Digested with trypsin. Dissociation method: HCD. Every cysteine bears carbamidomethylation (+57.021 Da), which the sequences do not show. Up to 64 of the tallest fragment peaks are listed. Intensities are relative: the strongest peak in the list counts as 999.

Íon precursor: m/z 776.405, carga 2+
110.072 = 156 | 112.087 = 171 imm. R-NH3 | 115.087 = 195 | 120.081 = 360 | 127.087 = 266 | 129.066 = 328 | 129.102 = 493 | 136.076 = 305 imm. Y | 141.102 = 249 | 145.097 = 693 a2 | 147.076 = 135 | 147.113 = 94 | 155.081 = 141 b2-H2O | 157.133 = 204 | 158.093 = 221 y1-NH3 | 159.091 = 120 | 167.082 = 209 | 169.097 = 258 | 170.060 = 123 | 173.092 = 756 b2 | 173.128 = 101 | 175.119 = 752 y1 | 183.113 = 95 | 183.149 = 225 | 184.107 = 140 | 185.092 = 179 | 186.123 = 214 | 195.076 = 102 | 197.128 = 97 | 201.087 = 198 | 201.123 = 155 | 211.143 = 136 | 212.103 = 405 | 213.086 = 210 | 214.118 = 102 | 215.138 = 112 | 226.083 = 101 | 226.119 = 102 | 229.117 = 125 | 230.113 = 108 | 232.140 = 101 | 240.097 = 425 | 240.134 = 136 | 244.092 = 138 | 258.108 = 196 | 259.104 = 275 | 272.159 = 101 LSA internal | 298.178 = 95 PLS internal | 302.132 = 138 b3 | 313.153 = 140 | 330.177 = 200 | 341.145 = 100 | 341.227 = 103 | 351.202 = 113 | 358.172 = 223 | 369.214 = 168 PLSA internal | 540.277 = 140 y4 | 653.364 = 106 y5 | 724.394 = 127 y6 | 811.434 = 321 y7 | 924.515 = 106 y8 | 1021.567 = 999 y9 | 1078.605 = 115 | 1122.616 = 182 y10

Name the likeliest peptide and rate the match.
TAEQTPLSALYTTR
Confidence in the match: secure, 99%

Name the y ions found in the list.
y1, y4, y5, y6, y7, y8, y9 and y10.

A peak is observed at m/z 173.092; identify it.
At m/z 173.092: b2, corresponding to the first 2 residues (TA), charge 1+.